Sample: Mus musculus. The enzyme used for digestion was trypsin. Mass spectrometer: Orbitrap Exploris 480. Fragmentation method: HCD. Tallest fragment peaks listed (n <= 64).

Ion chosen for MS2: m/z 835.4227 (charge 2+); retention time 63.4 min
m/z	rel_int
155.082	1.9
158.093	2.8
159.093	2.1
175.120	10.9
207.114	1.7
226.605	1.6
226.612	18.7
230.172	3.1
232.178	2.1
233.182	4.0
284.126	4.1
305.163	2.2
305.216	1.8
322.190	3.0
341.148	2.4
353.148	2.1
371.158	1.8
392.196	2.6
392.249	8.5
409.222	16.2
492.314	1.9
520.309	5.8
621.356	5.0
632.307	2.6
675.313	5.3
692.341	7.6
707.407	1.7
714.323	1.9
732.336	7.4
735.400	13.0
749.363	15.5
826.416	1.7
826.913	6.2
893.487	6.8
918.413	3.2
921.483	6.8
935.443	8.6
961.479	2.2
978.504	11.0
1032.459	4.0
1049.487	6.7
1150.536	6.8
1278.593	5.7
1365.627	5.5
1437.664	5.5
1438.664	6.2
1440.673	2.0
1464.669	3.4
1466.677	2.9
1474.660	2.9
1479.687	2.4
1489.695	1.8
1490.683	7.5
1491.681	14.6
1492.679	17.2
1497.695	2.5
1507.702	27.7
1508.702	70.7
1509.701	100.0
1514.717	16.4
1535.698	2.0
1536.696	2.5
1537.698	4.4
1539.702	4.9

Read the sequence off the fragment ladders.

Neutral precursor mass: 1668.831 Da, from m/z 835.4227 at charge 2+.

y series | from C-terminus | start H2O + H+ (19.018):
y1 175.120: +156.102 = R
y2 322.190: +147.070 = F
y3 409.222: +87.032 = S
y? 692.341: +283.119 = a gap, perhaps P + W
y? 749.363: +57.022 = G
y? 935.443: +186.080 = W
y? 1049.487: +114.044 = N
y? 1150.536: +101.049 = T
y? 1278.593: +128.057 = Q
Intact peptide (MH+) less the final y ion: 391.25 = S with the terminal +304.21

The b ions, taken from the N-terminus, build up from a proton (1.007):
b1 392.249: +391.242 = S with the terminal +304.21
b2 520.309: +128.060 = Q
b3 621.356: +101.047 = T
b4 735.400: +114.044 = N
b5 921.483: +186.083 = W
b6 978.504: +57.021 = G

From these steps alone: [+304.2071]-SQTNWG<gap 283.119>SFR.

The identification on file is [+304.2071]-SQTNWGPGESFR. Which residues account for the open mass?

- PGE: calculated 283.117, observed 283.119
Calculated mass 1668.818 Da; observed 1668.831 Da.

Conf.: 99%
Assignments: y3 (409.222); y7 (749.363); b4 (735.400); b6 (978.504); y1 (175.120); y8 (935.443); b1 (392.249); y6 (692.341); y7-17 (732.336); y10 (1150.536); b5 (921.483); a5 (893.487); y9 (1049.487); precursor-17^2+ (826.913); b2 (520.309); y11 (1278.593); y6-17 (675.313); b3 (621.356); int(PGE) (284.126); y9-17 (1032.459); y8-17 (918.413); y2 (322.190); y1-17 (158.093); y3-17 (392.196); int(GPGE) (341.148); y2-17 (305.163); b6-17 (961.479); Imm-W (159.093); a2 (492.314); int(PGES) (371.158); cleaved tag (305.216); precursor-18^2+ (826.416); a4 (707.407)